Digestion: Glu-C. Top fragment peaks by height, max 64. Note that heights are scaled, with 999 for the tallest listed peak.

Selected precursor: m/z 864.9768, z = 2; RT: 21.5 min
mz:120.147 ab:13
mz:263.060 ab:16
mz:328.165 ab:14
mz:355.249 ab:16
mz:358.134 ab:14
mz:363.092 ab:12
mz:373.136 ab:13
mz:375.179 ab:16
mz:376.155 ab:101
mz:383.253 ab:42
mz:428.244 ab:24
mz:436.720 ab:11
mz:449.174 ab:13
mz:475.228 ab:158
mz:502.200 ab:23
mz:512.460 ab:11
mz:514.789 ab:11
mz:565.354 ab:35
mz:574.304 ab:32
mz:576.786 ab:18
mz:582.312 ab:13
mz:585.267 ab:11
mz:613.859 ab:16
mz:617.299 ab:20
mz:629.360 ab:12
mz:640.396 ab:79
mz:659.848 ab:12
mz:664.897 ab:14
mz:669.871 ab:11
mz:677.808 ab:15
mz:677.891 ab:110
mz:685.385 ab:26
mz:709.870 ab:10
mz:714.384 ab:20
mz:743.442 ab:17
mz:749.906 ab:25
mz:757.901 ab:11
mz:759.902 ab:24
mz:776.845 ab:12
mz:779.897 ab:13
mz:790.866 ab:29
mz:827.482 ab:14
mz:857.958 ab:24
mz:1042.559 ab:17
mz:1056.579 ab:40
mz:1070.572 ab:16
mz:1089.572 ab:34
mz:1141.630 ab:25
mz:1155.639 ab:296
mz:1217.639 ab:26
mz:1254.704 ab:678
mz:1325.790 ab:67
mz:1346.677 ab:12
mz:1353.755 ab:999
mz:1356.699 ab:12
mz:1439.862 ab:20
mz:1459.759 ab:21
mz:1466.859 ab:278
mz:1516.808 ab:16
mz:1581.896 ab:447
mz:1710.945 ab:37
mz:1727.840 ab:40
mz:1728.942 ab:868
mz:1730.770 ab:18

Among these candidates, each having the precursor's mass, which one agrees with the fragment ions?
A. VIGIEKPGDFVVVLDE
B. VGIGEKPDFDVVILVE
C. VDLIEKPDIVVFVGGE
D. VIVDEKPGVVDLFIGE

VIGIEKPGDFVVVLDE, labeled A. Ion matches (b and y): 12 for A, 3 for B, 1 for C and 2 for D.

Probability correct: 0.99
Annotated peaks: y5 at 574.304, y11 at 1217.639, y12 +E at 1346.677, y13 +I at 1459.759, y14 +G at 1516.808, b6 at 640.396, b10 at 1056.579, b11 +V at 1155.639, b12 +V at 1254.704, b13 +V at 1353.755, b14 +L at 1466.859, b15 +D at 1581.896, y14-H2O++ at 749.906, precursor at 1728.942